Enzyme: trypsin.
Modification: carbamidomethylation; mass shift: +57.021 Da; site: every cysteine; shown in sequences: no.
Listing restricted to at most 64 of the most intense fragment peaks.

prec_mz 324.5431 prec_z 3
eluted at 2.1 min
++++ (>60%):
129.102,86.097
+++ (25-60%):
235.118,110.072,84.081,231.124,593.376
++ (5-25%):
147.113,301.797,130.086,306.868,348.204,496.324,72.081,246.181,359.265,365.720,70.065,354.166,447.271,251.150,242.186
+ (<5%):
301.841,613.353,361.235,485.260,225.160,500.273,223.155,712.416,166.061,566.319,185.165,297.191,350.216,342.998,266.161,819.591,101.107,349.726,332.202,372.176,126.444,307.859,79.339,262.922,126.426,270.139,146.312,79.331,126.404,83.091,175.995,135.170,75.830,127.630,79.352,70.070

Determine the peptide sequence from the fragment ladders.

The precursor's neutral mass is 970.607 Da, given m/z 324.5431 and charge 3+.

The y series is read from the C-terminus and starts from water plus a proton (19.018):
y1 147.113: +128.095 = K
y2 246.181: +99.068 = V
y3 359.265: +113.084 = L/I
y4 496.324: +137.059 = H
y5 593.376: +97.052 = P
Beyond the last y ion, up to the whole peptide (MH+): 378.24 = an open gap

Stepping through the b ions from the N-terminus, beginning from a proton (1.007):
b2 242.186: +241.179 = maybe K + L/I; order not shown
b? 613.353: +371.167 = an open gap
How far from the last b ion to MH+ minus water? 340.25 = an open gap

Joining the ladders at b 242.186 and y 593.376: 137.06 = H

From these steps alone: [gap 241.179]HPHLVK. Read L as L or I.

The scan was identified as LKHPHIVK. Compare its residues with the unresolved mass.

241.179: LK, 241.179 by calculation
The peptide's calculated mass is 970.608 Da.

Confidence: 0.99
Ions assigned: 70.07 is imm(P) | 72.08 is imm(V) | 84.08 is imm(K-NH3) | 86.10 is imm(L/I) | 101.11 is imm(K) | 110.07 is imm(H) | 129.10 is y1-H2O+ | 130.09 is y1-NH3+ | 147.11 is y1+ | 223.16 is int. HI-CO | 225.16 is b2-NH3+ | 235.12 is int. HP | 242.19 is b2+ | 246.18 is y2+ | 251.15 is int. HI | 266.16 is int. KH | 297.19 is y5++ | 348.20 is int. PHI | 350.22 is int. HIV | 359.27 is y3+ | 361.24 is b3-H2O+ | 365.72 is y6++ | 372.18 is int. HPH | 447.27 is int. PHIV | 485.26 is int. HPHI | 496.32 is y4+ | 500.27 is int. KHPH | 593.38 is y5+ | 613.35 is b5+